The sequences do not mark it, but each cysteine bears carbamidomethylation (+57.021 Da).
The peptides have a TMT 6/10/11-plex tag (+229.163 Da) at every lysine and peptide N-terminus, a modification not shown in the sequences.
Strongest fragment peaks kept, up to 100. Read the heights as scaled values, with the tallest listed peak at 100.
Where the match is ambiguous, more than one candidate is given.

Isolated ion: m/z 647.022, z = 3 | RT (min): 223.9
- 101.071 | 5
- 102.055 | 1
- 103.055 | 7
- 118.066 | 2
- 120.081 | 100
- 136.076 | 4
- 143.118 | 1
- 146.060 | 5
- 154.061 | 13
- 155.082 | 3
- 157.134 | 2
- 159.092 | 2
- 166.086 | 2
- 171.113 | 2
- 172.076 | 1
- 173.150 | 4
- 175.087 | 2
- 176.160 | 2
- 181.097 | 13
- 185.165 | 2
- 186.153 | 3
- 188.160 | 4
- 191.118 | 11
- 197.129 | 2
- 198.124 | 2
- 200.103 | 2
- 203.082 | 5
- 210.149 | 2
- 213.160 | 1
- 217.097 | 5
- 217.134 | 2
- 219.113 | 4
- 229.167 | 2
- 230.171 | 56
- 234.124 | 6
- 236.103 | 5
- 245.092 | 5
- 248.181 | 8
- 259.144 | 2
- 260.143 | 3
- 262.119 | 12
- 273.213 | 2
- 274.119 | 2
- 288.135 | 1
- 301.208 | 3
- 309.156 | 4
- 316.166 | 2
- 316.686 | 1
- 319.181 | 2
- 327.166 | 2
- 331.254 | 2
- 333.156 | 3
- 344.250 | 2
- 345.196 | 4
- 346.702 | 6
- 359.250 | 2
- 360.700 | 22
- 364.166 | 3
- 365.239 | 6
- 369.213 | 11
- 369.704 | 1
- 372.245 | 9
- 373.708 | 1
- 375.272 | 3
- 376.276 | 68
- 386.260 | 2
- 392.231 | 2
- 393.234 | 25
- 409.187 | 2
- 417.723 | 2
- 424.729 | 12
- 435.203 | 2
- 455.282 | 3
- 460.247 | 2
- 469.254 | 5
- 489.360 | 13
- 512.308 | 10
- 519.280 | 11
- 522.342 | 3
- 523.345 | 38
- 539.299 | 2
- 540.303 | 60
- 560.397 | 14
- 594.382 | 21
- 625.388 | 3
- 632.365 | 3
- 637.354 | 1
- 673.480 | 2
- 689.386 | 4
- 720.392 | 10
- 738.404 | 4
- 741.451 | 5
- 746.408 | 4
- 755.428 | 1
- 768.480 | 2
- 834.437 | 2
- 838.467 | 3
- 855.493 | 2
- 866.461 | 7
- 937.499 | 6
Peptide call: YFPTQAFNFAFK, probability 99%
Mods: only the fixed ones
Formula: C91[13C]8H137N17[15N]2O21
Calculated monoisotopic mass: 1938.0446 Da
Bonds covered: 11 of 11
Residues the ladder does not order: none
Assignments:
101.071: Imm-Q
120.081: Imm-F
136.076: Imm-Y
191.118: AF-CO internal
200.103: QA internal
219.113: AF internal
230.171: tag ion
234.124: FN-CO internal
262.119: FN internal
309.156: PTQ-H2O internal
327.166: PTQ internal
333.156: AFN internal
359.250: y1-NH3
365.239: a1
376.276: y1
393.234: b1
409.187: FNF internal
512.308: a2
523.345: y2
540.303: b2
594.382: y3
637.354: b3
720.392: b4-H2O
738.404: b4
741.451: y4
838.467: y5-NH3
855.493: y5
866.461: b5
937.499: b6

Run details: The sample was obtained from Emiliania huxleyi. The proteins were cleaved with trypsin. Fragment spectra were generated by HCD and measured on Q Exactive HF.